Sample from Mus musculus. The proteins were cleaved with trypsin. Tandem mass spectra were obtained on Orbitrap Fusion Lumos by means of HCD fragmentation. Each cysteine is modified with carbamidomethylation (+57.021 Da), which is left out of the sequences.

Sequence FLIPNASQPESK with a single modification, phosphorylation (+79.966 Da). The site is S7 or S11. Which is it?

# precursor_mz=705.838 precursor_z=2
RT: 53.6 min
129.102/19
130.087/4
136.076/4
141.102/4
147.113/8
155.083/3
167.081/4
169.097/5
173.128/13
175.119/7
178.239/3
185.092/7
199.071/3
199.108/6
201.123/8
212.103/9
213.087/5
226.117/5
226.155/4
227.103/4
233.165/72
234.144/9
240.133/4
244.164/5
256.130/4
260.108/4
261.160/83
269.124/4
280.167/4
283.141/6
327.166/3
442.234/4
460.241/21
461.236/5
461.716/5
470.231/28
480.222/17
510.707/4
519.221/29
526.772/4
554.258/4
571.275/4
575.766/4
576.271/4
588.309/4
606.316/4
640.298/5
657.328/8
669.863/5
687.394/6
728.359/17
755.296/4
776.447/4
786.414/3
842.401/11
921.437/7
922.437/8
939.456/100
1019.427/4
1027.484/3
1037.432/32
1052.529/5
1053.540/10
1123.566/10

Localized to S7: FLIPNAS(ph)QPESK. Fits S7, not S11: y2 at 234.144, y4 at 460.241 and y5 at 588.309.

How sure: 99%
Labelled peaks:
129.102: y1-H2O
130.087: y1-NH3
147.113: y1
199.108: int(PE-CO)
212.103: int(PN)
226.117: int(QP)
227.103: int(PE)
233.165: a2
234.144: y2
261.160: b2
283.141: int(PNA)
442.234: y4-H2O
460.241: y4
470.231: y9-H3PO4++
510.707: y9-NH3++
519.221: y9++
526.772: y10-H3PO4++
571.275: y5-NH3
575.766: y10++
576.271: y10++ iso1
588.309: y5
657.328: y6-H3PO4
728.359: y7-H3PO4
755.296: y6
842.401: y8-H3PO4
939.456: y9-H3PO4
1019.427: y9-H2O
1037.432: y9
1052.529: y10-H3PO4